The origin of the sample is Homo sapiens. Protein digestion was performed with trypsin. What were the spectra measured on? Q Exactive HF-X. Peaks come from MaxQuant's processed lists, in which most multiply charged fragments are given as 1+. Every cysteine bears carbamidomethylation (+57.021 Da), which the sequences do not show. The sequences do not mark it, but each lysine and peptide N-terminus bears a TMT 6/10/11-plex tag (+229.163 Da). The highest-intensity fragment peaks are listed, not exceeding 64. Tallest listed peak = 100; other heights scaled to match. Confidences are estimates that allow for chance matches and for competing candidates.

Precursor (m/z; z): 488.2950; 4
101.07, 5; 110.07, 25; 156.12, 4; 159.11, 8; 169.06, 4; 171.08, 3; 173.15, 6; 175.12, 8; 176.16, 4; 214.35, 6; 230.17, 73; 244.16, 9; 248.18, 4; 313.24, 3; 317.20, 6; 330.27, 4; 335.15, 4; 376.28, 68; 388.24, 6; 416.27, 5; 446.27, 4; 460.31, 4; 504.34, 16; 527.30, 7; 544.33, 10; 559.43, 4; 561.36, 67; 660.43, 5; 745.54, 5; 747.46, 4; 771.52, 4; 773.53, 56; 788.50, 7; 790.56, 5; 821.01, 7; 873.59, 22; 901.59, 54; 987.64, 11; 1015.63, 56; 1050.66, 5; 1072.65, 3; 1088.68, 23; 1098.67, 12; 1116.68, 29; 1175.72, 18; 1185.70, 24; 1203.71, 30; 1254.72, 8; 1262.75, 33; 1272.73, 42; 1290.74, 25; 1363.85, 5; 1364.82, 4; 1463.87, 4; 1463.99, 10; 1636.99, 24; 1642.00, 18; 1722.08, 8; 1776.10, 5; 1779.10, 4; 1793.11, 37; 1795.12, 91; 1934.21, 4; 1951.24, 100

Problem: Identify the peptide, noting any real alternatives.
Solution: SVKQNTSSVGQK
Probability correct: 0.99

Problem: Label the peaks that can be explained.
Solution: y1 at 376.28; y2 at 504.34; y3 at 561.36; y4 at 660.43; y5 at 747.46; b1 at 317.20; b2 at 416.27; b3 at 773.53; b4 at 901.59; b5 at 1015.63; b6 at 1116.68; b7 at 1203.71; b8 at 1290.74; y2-NH3²⁺ at 244.16; y3-NH3 at 544.33; b6-H2O at 1098.67; b7-H2O at 1185.70; b8-H2O at 1272.73; a3 at 745.54; a4 at 873.59; a5 at 987.64; a6 at 1088.68; a7 at 1175.72; a8 at 1262.75; imm Q at 101.07; tag ion at 230.17

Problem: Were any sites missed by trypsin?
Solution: Number missed: 1, directly after K3.

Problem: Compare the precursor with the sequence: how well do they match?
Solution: The calculated m/z is 488.2951, so the error is -0.3 ppm.